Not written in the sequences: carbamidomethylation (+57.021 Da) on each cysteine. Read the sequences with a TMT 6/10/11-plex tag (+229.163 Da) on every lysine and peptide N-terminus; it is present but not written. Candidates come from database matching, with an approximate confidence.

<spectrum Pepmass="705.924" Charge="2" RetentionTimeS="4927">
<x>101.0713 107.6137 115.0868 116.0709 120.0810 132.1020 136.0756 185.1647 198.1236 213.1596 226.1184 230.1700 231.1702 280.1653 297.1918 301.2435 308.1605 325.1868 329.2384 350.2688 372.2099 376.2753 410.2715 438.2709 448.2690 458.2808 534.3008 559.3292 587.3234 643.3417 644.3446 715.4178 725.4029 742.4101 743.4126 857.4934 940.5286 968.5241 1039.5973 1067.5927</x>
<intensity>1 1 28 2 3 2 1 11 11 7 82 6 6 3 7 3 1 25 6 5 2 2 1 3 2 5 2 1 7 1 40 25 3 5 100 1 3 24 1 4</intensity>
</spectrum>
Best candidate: VEEGVPQVLVL (99%)
Modifications: only the fixed ones
Bond coverage: 9 of 10
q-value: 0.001
Measured neutral mass: 1409.833 Da
Residues the ladder does not order: P6-Q7
Annotation:
| m/z | ion |
|---|---|
| 132.1020 | y(1) +L |
| 231.1702 | y(2) +V |
| 329.2384 | b(1) +V |
| 458.2808 | b(2) +E |
| 587.3234 | b(3) +E |
| 644.3446 | b(4) +G |
| 743.4126 | b(5) +V |
| 968.5241 | b(7) +PQ |
| 1067.5927 | b(8) +V |
| 213.1596 | y(2)-H2O |
| 725.4029 | b(5)-H2O |
| 301.2435 | a(1) |
| 559.3292 | a(3) |
| 715.4178 | a(5) |
| 940.5286 | a(7) |
| 1039.5973 | a(8) |
| 198.1236 | int. PQ-CO |
| 226.1184 | int. PQ |
| 325.1868 | int. VPQ |
| 438.2709 | int. PQVL |
| 101.0713 | Q immonium |
| 230.1700 | intact tag |

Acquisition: The sample was sourced from Homo sapiens. The sample: run type: fraction series; material: corneal stroma tissue (surgical lenticule); clinical group: myopia; tmt channels: low myopia (3 pools) and high myopia (3 pools); fraction: fraction 5. The protease used was trypsin. Data were collected with HCD fragmentation on Q Exactive.